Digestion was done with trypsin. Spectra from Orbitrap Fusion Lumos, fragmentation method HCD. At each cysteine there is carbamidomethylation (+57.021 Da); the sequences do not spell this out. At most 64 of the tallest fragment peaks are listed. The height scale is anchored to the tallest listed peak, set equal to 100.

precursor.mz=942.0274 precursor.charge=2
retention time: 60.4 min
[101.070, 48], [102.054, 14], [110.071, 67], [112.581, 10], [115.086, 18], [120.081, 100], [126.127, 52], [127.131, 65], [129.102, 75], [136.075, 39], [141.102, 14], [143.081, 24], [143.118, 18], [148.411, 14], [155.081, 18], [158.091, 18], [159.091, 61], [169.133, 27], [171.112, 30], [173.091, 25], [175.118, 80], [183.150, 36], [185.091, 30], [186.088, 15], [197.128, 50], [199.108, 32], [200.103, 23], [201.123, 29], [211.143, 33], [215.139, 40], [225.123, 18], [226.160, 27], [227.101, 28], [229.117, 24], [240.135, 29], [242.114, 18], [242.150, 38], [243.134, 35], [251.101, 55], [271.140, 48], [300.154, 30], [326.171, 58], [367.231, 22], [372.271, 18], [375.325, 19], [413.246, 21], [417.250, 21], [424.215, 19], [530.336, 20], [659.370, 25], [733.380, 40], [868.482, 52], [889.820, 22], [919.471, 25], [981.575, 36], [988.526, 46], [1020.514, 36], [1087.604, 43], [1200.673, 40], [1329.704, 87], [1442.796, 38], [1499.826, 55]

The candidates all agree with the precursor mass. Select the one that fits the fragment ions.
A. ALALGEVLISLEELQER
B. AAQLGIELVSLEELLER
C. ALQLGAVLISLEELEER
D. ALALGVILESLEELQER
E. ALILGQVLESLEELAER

Candidate B, AAQLGIELVSLEELLER.

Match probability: 99%
Peak labels:
101.070 Imm-Q
102.054 Imm-E
115.086 a2
143.081 b2
158.091 y1-NH3
175.118 y1
271.140 b3
300.154 internal GIE
417.250 y3
424.215 b5-NH3
530.336 y4
659.370 y5
988.526 y8
1087.604 y9
1200.673 y10
1329.704 y11
1442.796 y12
1499.826 y13